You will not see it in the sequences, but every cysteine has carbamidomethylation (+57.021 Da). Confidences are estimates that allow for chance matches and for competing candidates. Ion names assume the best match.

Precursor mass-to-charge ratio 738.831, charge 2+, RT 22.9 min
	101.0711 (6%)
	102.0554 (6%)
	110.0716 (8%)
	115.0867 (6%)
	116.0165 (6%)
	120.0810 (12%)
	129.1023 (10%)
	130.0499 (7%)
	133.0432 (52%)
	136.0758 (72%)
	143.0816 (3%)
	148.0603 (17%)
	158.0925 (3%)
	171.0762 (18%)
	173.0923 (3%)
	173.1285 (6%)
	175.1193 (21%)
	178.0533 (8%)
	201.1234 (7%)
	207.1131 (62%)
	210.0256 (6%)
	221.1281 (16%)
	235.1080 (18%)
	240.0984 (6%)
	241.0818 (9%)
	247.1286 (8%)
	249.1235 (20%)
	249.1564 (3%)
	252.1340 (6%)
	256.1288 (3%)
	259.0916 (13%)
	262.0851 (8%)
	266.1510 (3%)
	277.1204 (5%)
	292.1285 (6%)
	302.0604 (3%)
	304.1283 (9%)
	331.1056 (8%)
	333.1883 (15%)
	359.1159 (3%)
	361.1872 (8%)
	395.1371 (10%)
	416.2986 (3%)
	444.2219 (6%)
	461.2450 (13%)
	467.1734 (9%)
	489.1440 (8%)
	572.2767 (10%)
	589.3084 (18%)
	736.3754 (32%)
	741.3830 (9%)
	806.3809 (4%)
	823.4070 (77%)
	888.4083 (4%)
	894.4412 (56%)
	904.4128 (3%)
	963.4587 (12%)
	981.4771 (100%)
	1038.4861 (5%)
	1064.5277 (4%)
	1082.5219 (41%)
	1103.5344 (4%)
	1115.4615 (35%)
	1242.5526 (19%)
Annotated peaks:
| m/z | ion |
|---|---|
| 981.4771 | y9 |
| 823.4070 | y7 |
| 136.0758 | imm Y |
| 207.1131 | a2 |
| 894.4412 | y8 |
| 133.0432 | imm C(cam) |
| 1082.5219 | y10 |
| 736.3754 | y6 |
| 175.1193 | y1 |
| 1242.5526 | y11 |
| 235.1080 | b2 |
| 589.3084 | y5 |
| 333.1883 | y3 |
| 461.2450 | y4 |
| 963.4587 | y9-H2O |
| 120.0810 | imm F |
| 395.1371 | b3 |
| 572.2767 | y5-NH3 |
| 262.0851 | int CT |
| 444.2219 | y4-NH3 |
| 101.0711 | imm Q |
| 806.3809 | y7-NH3 |
| 158.0925 | y1-NH3 |
Ranking:
1. AYCTSASFQQGTR, very high, 99%
Formula: C61H93N19O22S
Theoretical neutral mass: 1475.6463 Da
Matched intensity: 67%
Bonds covered: 10 of 12
Taxon: Mus musculus
Precursor neutral mass: 1475.647 Da

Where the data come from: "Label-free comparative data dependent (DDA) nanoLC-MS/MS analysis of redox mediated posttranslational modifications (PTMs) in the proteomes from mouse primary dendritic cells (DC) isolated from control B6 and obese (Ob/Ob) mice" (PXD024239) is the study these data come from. The material is from Mus musculus. The study asks whether obesity and type 2 diabetes-like metabolic conditions increase glycation, glycoxidation and carbonylation of proteins in antigen presenting cells. Dendritic cells were isolated from leptin-deficient Ob/Ob mice and age-matched C57BL/6 controls in biological triplicates, and label-free bottom-up proteomics mapped redox-mediated post-translational modifications. Cleaved with trypsin. Instrument = Q Exactive HF.